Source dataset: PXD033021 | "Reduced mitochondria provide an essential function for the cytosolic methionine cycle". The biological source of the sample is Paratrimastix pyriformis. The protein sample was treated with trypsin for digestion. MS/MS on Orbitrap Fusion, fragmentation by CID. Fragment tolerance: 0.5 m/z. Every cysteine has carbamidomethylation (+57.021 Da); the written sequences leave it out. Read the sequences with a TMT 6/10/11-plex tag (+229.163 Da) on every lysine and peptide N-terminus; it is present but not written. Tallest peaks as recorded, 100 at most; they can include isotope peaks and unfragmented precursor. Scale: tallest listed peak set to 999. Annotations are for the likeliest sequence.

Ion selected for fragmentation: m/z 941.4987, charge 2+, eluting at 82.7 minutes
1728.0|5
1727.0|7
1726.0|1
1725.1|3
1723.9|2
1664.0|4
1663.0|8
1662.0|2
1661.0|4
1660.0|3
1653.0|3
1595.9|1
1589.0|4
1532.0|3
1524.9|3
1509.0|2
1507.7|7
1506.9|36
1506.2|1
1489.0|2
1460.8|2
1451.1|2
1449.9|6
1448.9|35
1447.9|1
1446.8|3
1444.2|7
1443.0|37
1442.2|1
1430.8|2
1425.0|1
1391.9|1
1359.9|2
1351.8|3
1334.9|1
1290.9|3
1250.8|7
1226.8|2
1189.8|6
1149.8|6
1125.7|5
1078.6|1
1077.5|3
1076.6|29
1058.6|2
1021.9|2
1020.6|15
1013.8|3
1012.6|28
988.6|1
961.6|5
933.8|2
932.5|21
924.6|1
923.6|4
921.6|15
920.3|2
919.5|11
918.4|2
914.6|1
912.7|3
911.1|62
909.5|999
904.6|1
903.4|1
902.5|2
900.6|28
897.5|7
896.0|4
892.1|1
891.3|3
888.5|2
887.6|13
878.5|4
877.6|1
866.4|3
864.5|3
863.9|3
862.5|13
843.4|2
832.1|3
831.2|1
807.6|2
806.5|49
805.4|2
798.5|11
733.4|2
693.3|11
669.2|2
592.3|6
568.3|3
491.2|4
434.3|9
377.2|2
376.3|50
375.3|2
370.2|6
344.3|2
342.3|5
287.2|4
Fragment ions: y1 376.3, y5 806.5, y11 1448.9, b8 1076.6, b12 1506.9, precursor-H2O^2+ 932.5, y1 isotope 377.2, y5 isotope 807.6, b8 isotope 1077.5, y11 isotope 1449.9, b12 isotope 1507.7
Rank 1: GM[Oxidation]PTTEVDLTTDK
Confidence: 90%
Modifications: oxidation on M2
Calculated mass: 1880.9807 Da
Matched intensity: 14%
Bond coverage: 3 of 12
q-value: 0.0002
Protein: phosphopyruvate hydratase (PAPYR_1396, A0SNX4)
Position in protein: 18-30
Measured neutral mass: 1880.983 Da
Order not fixed by the main ion series: G1-M2, P3-D8, L9-D12